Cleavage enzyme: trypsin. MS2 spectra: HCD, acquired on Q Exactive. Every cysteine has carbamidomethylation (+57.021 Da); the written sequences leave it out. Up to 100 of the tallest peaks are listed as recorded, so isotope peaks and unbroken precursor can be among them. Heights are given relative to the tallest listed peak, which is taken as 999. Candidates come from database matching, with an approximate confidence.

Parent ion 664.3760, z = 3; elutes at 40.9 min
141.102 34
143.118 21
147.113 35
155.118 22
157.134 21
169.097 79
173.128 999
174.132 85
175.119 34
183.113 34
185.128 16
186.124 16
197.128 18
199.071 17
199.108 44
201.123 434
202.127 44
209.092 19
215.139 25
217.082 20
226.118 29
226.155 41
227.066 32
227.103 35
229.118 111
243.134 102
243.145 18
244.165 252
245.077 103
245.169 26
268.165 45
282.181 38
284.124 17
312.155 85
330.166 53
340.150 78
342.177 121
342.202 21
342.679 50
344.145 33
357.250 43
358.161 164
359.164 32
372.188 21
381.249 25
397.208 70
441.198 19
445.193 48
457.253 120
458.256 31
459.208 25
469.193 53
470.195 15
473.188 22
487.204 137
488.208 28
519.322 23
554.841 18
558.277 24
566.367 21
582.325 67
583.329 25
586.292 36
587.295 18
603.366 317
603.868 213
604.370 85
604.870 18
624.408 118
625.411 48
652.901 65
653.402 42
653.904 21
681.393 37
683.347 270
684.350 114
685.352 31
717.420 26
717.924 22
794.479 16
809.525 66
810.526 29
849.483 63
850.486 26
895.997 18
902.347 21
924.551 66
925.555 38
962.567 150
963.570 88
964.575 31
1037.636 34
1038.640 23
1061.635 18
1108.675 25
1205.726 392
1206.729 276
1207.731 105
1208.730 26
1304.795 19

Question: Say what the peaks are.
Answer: 173.128 a2, 201.123 b2, 1205.726 y12, 603.366 y12^2+, 1206.729 y12 isotope, 244.165 y2, 603.868 y12^2+ isotope, 358.161 int EDI, 487.204 int EDIE, 624.408 y6, 229.118 int VE, 1207.731 y12 2nd isotope, 245.077 int ED, 243.134 int IE, 174.132 a2 isotope, 604.370 y12^2+ 2nd isotope, 312.155 b3-18, 169.097 int PA, 340.150 int EDI-18, 397.208 int EVPA, 582.325 int PALDGK, 809.525 y8, 924.551 y9, 652.901 y13^2+, 330.166 b3, 445.193 b4, 625.411 y6 isotope, 268.165 int VPA, 202.127 b2 isotope, 357.250 y3, 653.402 y13^2+ isotope, 226.155 y2-18, 925.555 y9 isotope, 282.181 int PAL, 147.113 y1, 183.113 b2-18, 141.102 int PA-28, 1037.636 y10, 344.145 int VED, 227.066 int ED-18, 359.164 int EDI isotope, 810.526 y8 isotope, 488.208 int EDIE isotope, 245.169 y2 isotope, 1208.730 y12 3rd isotope, 717.420 y14^2+, 381.249 int VPAL, 215.139 int IE-28, 1108.675 y11, 583.329 int PALDGK isotope, 558.277 b5, 1038.640 y10 isotope, 519.322 y10^2+, 717.924 y14^2+ isotope, 157.134 int AL-28, 342.202 int IEV, 653.904 y13^2+ 2nd isotope, 217.082 int ED-28, 1304.795 y13, 895.997 y17^2+, 197.128 int VP, 554.841 y11^2+, 604.870 y12^2+ 3rd isotope, 186.124 int GK, 185.128 int AL

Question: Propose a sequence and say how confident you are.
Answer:
- TVEDIEVPALDGKPAVLPK | 99%

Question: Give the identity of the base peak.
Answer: Identity of m/z 173.128: a2 - the first 2 residues (TV), charge 1+, minus CO.

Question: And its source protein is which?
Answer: Flagellar Assembly Protein A N-terminal region domain-containing protein (Cthe_0498, A3DCQ6, Acetivibrio thermocellus), residues 216 to 234.

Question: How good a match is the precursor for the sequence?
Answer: Since the calculated m/z is 664.3735, the error works out to +3.8 ppm.